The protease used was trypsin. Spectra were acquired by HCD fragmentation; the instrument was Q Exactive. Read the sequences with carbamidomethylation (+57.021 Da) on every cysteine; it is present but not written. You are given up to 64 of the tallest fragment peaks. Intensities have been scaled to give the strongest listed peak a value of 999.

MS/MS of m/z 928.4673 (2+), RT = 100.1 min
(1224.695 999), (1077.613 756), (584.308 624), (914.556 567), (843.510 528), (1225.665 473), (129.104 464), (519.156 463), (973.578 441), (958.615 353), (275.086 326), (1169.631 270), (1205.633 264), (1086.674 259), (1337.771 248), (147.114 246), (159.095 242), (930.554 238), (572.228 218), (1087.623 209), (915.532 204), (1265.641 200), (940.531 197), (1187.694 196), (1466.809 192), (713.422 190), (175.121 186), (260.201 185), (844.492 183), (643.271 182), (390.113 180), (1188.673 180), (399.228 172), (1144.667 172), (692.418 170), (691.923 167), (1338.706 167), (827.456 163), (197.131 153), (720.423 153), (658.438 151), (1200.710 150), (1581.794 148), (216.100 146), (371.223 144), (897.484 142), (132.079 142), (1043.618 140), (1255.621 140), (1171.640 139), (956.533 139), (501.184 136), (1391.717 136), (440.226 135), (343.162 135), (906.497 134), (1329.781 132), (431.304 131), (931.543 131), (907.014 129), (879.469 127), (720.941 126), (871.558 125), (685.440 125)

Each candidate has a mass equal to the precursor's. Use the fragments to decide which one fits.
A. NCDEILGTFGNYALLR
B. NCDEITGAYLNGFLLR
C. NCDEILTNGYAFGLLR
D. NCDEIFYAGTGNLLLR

D fits best. Match counts for b and y ions: 7 for A, 7 for B, 7 for C and 11 for D.

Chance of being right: 0.99
Peak labels: 175.121 [y1]; 685.440 [y6]; 843.510 [y8]; 914.556 [y9]; 1077.613 [y10]; 1224.695 [y11]; 1337.771 [y12]; 1466.809 [y13]; 275.086 [b2]; 390.113 [b3]; 519.156 [b4]; 216.100 [int. GTG]